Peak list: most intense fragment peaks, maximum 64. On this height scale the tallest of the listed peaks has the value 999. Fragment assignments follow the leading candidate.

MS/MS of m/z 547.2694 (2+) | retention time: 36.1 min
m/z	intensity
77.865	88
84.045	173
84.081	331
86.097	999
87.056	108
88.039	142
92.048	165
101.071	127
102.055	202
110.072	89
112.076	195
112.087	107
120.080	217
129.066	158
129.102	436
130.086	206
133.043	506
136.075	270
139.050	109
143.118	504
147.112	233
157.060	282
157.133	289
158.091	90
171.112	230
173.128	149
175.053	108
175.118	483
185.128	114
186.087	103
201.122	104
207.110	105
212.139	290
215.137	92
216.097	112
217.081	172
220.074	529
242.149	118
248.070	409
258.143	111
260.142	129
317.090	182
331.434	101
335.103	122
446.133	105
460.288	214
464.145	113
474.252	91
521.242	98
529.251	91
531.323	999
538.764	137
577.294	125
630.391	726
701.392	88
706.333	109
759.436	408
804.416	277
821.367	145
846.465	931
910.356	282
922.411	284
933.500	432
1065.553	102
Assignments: 175.118 = y1, 460.288 = y4, 531.323 = y5, 630.391 = y6, 759.436 = y7, 846.465 = y8, 933.500 = y9, 248.070 = b2, 335.103 = b3, 464.145 = b4, 158.091 = y1-NH3, 317.090 = b3-H2O, 446.133 = b4-H2O, 133.043 = a1, 220.074 = a2, 538.764 = parent-NH3(2+), 143.118 = internal VA-CO, 157.133 = internal AI-CO, 171.112 = internal VA, 185.128 = internal AI, 217.081 = internal SE, 84.045 = E-H2O immonium, 86.097 = L/I immonium, 102.055 = E immonium, 112.087 = R-NH3 immonium
ID: C[Carbamidomethyl]SSEVATAIR
Estimated confidence: 0.99
Could also be: none
PTMs: carbamidomethylation on C1
Molecular formula: C43H76N14O17S
Error: +0.8 ppm
Cleavages seen: 7 of 9
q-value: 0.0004
Measured neutral mass: 1092.524 Da
Residues whose order the peaks leave open: T7-I9

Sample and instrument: Protease: trypsin. Spectra from Q Exactive, fragmentation method HCD.